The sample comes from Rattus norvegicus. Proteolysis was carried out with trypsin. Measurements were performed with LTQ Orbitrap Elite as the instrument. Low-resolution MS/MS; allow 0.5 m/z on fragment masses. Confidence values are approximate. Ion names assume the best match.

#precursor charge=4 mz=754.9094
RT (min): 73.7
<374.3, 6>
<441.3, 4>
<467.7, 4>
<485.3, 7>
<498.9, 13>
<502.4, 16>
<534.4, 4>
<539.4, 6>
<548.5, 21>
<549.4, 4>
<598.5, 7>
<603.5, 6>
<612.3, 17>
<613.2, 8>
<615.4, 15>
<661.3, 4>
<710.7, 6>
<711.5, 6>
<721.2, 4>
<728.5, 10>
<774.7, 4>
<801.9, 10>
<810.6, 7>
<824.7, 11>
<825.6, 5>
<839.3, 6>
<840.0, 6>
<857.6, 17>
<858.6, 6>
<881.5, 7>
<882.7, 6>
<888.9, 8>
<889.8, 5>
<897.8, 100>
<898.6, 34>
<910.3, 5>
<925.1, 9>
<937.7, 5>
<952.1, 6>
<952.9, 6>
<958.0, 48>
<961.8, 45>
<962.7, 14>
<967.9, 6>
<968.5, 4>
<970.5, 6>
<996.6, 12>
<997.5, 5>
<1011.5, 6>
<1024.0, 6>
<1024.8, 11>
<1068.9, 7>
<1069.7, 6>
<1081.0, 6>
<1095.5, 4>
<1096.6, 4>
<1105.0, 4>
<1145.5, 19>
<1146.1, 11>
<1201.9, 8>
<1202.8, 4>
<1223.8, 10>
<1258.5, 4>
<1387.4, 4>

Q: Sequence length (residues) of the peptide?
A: It contains 28 residues.

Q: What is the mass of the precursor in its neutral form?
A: 3015.608 Da, calculated as (m/z − 1.00728) × 4.

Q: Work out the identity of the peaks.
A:
| m/z | ion |
|---|---|
| 897.8 | y(16) 2+ |
| 961.8 | y(17) 2+ |
| 548.5 | b(11) 2+ |
| 1145.5 | b(22) 2+ |
| 612.3 | b(12) 2+ |
| 857.6 | y(7) |
| 502.4 | y(4) |
| 615.4 | y(5) |
| 498.9 | b(10) 2+ |
| 996.6 | b(10) |
| 824.7 | b(16) 2+ |
| 1223.8 | b(12) |
| 728.5 | y(6) |
| 1201.9 | b(23) 2+ |
| 881.5 | b(9) |
| 1068.9 | y(19) 2+ |
| 1024.0 | b(20) 2+ |
| 374.3 | y(3) |
| 858.6 | y(7) isotope |
| 997.5 | b(10) isotope |
| 1095.5 | b(11) |
| 441.3 | b(9) 2+ |
| 774.7 | b(15) 2+ |
| 968.5 | a(10) |
| 1258.5 | b(24) 2+ |

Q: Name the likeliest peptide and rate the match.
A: {"AHVTLGC(+57.02)AADVQPVQTGLDLLEILQQVK": "confident"}

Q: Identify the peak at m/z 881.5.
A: Peak at m/z 881.5, assigned b(9): the first 9 residues (AHVTLGCAA), charge 1+.